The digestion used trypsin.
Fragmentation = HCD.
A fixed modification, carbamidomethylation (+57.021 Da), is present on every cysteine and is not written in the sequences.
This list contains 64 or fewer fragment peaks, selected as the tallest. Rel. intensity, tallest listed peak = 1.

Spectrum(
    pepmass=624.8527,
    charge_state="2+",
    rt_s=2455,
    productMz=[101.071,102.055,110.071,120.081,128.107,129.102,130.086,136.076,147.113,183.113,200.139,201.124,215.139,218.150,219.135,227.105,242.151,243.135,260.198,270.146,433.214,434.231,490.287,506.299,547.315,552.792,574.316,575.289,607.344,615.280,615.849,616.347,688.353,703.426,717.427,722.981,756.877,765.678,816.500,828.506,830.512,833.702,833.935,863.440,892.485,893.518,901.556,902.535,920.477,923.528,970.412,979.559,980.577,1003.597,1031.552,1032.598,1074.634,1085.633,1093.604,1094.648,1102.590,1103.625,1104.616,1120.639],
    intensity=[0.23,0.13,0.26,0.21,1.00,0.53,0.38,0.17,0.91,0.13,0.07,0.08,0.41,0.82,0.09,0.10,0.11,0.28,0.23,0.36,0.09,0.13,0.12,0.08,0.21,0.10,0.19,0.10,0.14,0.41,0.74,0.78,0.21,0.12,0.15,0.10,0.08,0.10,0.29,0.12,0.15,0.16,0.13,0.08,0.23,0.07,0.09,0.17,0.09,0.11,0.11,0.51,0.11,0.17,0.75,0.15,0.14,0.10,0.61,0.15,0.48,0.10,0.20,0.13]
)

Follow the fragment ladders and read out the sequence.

At charge 2+, a precursor m/z of 624.8527 gives a neutral mass of 1247.691 Da.

y series, read from the C-terminus, starting from water plus a proton (19.018):
y1 147.113: +128.095 = K
y2 218.150: +71.037 = A
y4 434.231: +216.081 = a gap that could be D + T, or E + S
y5 547.315: +113.084 = L/I
y7 816.500: +269.185 = a gap that could be L/I + R
y8 979.559: +163.059 = Y
y9 1093.604: +114.045 = N
From the last y ion to the whole peptide (MH+): 155.09 = L/I with the terminal +42.01

Stepping through the b ions from the N-terminus, beginning from a proton (1.007):
b? 270.146: +269.139 = a stretch of undetermined residues
b? 433.214: +163.068 = Y
b? 1031.552: +598.338 = a stretch of undetermined residues
b? 1102.590: +71.038 = A
How far from the last b ion to MH+ minus water? 128.10 = K

That gives [Acetyl]-LNY<269.185>L<216.081>AK; these steps do not settle the rest. Any L could be I.

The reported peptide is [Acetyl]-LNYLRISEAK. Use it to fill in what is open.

- LR: calculated 269.185, observed 269.185
- SE: calculated 216.075, observed 216.081
Whole peptide: calculated 1247.687 Da, measured 1247.691.

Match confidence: almost certain, 99%
Assignments: E immonium at 102.055 | a1 at 128.107 | y1-H2O at 129.102 | y1-NH3 at 130.086 | Y immonium at 136.076 | y1 at 147.113 | y2-H2O at 200.139 | y2-NH3 at 201.124 | y2 at 218.150 | a2 at 242.151 | b2 at 270.146 | b3 at 433.214 | y4 at 434.231 | y8²⁺ at 490.287 | y5 at 547.315 | parent-H2O²⁺ at 615.849 | parent-NH3²⁺ at 616.347 | y7 at 816.500 | y8 at 979.559 | b8 at 1031.552 | y9 at 1093.604 | b9 at 1102.590